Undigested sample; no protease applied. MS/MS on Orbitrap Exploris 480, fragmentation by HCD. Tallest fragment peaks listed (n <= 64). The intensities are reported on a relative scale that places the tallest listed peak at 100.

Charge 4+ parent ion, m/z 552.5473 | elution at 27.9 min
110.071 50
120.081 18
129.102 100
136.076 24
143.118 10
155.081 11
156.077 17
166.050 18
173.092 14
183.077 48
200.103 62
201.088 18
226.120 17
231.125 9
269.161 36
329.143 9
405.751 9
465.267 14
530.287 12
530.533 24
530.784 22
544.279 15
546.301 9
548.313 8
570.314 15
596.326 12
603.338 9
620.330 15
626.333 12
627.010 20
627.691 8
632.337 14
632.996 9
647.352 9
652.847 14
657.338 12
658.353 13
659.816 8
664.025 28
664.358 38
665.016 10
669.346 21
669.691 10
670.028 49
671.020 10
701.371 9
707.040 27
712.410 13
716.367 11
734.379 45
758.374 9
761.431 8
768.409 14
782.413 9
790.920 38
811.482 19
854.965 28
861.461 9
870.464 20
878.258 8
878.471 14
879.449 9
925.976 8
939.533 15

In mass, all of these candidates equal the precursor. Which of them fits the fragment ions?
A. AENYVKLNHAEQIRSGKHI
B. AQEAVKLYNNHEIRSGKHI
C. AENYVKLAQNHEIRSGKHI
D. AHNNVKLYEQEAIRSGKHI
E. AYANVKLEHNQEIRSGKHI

It's B: AQEAVKLYNNHEIRSGKHI. Matching the b and y ions to the spectrum gives 4 for A, 13 for B, 5 for C, 3 for D and 5 for E.

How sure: confident, 99%
Assignments: 110.07 (Imm-H), 136.08 (Imm-Y), 173.09 (int. EA-CO), 183.08 (b2-NH3), 200.10 (b2), 201.09 (int. EA), 269.16 (y2), 329.14 (b3), 405.75 (y7++), 530.29 (y9-NH3++), 570.31 (y14+++), 603.34 (y15+++), 627.01 (y16+++), 652.85 (y11++), 670.03 (y17+++), 734.38 (y12++), 782.41 (y13-NH3++), 790.92 (y13++), 854.97 (y14++), 939.53 (y8)